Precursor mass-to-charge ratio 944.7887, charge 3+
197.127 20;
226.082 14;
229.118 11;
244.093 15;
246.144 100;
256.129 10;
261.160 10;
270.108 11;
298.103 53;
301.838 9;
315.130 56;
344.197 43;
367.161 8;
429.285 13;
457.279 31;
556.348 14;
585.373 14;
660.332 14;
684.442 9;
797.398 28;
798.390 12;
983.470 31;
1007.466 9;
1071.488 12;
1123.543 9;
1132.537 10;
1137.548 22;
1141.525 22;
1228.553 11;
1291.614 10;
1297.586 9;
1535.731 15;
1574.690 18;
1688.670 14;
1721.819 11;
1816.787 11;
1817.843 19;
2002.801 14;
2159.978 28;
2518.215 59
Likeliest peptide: ANEPGTLQYHWSASTEDDKPVFIVQ (60%)
Fragment annotation:
  197.127 PV internal
  226.082 NE-H2O internal
  229.118 y_2-NH3+
  244.093 NE internal
  246.144 y_2+
  256.129 PGT internal
  261.160 FI internal
  298.103 b_3-NH3+
  315.130 b_3+
  344.197 PVF internal
  457.279 PVFI internal
  556.348 PVFIV internal
  660.332 PGTLQY internal
  1123.543 y_19-NH3++
  1228.553 b_22-H2O++
  1297.586 b_11+
  1535.731 y_14+
  1721.819 y_15+
  2002.801 b_18+
  2518.215 y_22+

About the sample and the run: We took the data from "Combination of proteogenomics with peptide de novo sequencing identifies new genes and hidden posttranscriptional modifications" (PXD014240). The origin of the sample is Sordaria macrospora. Recorded for this sample: strain: R19027 (wild type); genotype: wild type; genome: PRJNA391581; material: mycelium; time: 7 days; medium: BMM liquid medium; method: trypsin digestion, pH 8. Protease used: trypsin.